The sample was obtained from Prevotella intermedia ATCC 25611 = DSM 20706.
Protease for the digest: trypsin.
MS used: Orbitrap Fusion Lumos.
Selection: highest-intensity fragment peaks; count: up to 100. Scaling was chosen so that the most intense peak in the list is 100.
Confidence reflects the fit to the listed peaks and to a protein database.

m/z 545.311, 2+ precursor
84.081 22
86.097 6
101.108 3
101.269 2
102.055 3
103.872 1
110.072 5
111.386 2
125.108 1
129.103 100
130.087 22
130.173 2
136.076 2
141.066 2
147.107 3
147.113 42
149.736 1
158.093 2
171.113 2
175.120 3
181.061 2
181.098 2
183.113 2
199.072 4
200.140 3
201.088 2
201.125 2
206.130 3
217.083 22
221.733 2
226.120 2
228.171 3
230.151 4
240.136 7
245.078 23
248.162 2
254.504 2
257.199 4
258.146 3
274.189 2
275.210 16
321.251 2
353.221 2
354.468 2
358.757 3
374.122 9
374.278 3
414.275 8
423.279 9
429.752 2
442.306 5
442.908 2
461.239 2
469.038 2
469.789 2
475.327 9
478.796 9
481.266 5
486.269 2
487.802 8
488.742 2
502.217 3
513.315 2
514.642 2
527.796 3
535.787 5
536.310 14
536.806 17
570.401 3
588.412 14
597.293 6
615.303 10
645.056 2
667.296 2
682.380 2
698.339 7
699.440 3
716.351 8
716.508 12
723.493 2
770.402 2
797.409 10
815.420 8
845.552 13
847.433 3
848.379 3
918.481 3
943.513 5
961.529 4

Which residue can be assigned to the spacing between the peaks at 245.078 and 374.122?
Difference 129.044, in line with glutamate (E) (residue mass 129.043).

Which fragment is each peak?
147.113 y1+ +K, 275.210 y2+ +K, 374.278 y3+ +V, 475.327 y4+ +T, 588.412 y5+ +L, 716.508 y6+ +K, 358.757 y6++, 845.552 y7+ +E, 423.279 y7++, 487.802 y8++ +E, 245.078 b2+ +DE, 374.122 b3+ +E, 502.217 b4+ +K, 615.303 b5+ +L, 716.351 b6+ +T, 815.420 b7+ +V, 943.513 b8+ +K, 129.103 y1-H2O+, 130.087 y1-NH3+, 257.199 y2-H2O+, 570.401 y5-H2O+, 414.275 y7-H2O++, 478.796 y8-H2O++, 597.293 b5-H2O+, 698.339 b6-H2O+, 797.409 b7-H2O+, 217.083 a2+, 536.310 precursor-H2O++, 536.806 precursor-NH3++, 183.113 internal-TV-H2O, 201.125 internal-TV, 228.171 internal-VK, 230.151 internal-EK-CO, 240.136 internal-EK-H2O, 258.146 internal-EK, 442.306 internal-KLTV, 84.081 K-NH3 immonium, 86.097 L/I immonium, 101.108 K immonium, 102.055 E immonium

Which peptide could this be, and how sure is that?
{"DEEKLTVKK": "firm"}

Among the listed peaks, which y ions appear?
y1, y2, y3, y4, y5, y6, y7 and y8.

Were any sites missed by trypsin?
2 missed: after K4 and K8.